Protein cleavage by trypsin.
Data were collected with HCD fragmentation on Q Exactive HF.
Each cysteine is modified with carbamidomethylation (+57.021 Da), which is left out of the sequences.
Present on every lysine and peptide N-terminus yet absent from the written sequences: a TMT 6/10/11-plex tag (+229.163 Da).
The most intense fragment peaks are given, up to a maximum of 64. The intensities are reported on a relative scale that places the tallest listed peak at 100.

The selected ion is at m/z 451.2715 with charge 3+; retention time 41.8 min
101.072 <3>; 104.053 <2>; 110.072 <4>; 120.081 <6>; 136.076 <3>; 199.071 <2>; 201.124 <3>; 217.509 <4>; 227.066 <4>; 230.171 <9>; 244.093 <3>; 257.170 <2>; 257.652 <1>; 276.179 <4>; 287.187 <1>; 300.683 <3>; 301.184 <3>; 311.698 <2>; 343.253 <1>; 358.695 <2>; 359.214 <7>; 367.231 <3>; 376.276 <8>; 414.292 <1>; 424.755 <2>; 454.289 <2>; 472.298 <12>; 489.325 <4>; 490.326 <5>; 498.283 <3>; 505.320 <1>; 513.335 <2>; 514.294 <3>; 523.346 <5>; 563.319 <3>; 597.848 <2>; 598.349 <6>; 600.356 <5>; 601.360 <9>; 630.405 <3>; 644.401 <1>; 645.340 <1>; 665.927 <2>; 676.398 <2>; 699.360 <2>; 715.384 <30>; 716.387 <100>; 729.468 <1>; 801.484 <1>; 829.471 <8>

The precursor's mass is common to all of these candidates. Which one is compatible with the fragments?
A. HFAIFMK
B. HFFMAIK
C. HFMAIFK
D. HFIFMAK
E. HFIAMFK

Option C. Matched ions (b and y): 4 for A, 4 for B, 9 for C, 4 for D and 6 for E.

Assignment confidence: very high, 99%
Interpreted peaks: y1 +K = 376.276 | y2 +F = 523.346 | b1 +H = 367.231 | b2 +F = 514.294 | b2²⁺ = 257.652 | b3 +M = 645.340 | b4 +A = 716.387 | b4²⁺ = 358.695 | b5 +I = 829.471 | imm. M = 104.053 | imm. H = 110.072 | imm. F = 120.081 | intact tag = 230.171